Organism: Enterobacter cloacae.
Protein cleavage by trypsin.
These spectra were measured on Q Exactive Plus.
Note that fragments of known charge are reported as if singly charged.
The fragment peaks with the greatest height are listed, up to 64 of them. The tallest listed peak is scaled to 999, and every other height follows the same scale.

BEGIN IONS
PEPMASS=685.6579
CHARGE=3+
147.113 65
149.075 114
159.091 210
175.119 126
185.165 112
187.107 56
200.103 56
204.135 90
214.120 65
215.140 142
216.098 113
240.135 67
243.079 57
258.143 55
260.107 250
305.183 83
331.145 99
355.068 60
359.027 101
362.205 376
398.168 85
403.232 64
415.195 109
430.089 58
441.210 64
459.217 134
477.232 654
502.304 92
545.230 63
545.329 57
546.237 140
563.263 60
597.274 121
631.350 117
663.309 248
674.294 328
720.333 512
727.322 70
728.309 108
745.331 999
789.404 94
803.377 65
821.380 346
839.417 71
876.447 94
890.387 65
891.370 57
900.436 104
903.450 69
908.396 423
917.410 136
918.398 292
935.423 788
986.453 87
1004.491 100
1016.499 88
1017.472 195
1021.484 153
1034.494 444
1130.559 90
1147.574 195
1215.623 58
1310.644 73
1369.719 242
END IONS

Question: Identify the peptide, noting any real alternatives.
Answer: MQASGAQAYLVNTGWN[+0.9840]GTGK
Confidence: 0.99

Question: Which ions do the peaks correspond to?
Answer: 147.113 y(1), 204.135 y(2), 305.183 y(3), 362.205 y(4), 477.232 y(5), 663.309 y(6), 720.333 y(7), 821.380 y(8), 935.423 y(9), 1034.494 y(10), 1147.574 y(11), 1310.644 y(12), 260.107 b(2), 331.145 b(3), 546.237 b(6), 674.294 b(7), 745.331 b(8), 908.396 b(9), 1021.484 b(10), 187.107 y(2)-NH3, 459.217 y(5)-H2O, 803.377 y(8)-H2O, 917.410 y(9)-H2O, 918.398 y(9)-NH3, 1017.472 y(10)-NH3, 1130.559 y(11)-NH3, 243.079 b(2)-NH3, 727.322 b(8)-H2O, 728.309 b(8)-NH3, 890.387 b(9)-H2O, 891.370 b(9)-NH3, 200.103 int QA, 214.120 int VN, 216.098 int NT, 159.091 imm W

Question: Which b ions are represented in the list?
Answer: b2, b3, b6, b7, b8, b9 and b10.

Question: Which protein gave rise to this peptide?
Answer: Phosphoenolpyruvate carboxykinase (ATP) (pckA, A0A411IME6), residues 428 to 447; number of other genes with the same peptide: 1.